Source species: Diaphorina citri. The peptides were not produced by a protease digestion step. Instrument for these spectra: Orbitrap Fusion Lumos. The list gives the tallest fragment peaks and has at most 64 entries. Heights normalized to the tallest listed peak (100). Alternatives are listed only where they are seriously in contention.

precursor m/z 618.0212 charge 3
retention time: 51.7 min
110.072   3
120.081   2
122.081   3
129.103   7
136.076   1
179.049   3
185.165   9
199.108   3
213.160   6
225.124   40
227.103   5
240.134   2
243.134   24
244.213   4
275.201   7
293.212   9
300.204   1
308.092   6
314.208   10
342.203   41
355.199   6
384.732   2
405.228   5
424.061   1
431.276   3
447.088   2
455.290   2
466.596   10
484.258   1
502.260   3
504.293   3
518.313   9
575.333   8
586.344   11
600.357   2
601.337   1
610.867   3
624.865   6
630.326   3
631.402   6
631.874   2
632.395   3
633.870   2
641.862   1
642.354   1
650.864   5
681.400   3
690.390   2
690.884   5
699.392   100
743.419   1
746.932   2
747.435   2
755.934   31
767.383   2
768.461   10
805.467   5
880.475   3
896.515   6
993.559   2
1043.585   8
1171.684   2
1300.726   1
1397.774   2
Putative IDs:
1) [Acetyl]-SLVIPEKFQHILRVM [0.99]
PTMs: acetylation on the N-terminus; Formula: C86H142N22O21S; Calculated mass: 1851.0441 Da; Error: -1.2 ppm; Backbone bonds with an ion: 11 of 14; Protein match: Small ribosomal subunit protein uS13 (LOC103512510, Q0PXX0); Location: 2-16; Protein's organism: Diaphorina citri; Measured neutral mass: 1851.042 Da
Peak assignments:
y11^2+: 699.392
b3: 342.203
b2-18: 225.124
y12^2+: 755.934
b2: 243.134
y9^2+: 586.344
a3: 314.208
y6: 768.461
y4: 518.313
LV-28 internal: 185.165
y8: 1043.585
y5: 631.402
y7: 896.515
PEK internal: 355.199
LV internal: 213.160
y13^2+: 805.467
y3: 405.228
PE internal: 227.103
y10^2+: 650.864
y11-17^2+: 690.884
y12^3+: 504.293
immonium H: 110.072
PEKFQ internal: 630.326
PE-28 internal: 199.108
y11-18^2+: 690.390
y9: 1171.684
y11: 1397.774
y6^2+: 384.732
immonium F: 120.081
PEKFQH internal: 767.383
y12-18^2+ M+1: 747.435
b4: 455.290
y12-18^2+: 746.932
y10: 1300.726
y10-17^2+: 642.354
y10-18^2+: 641.862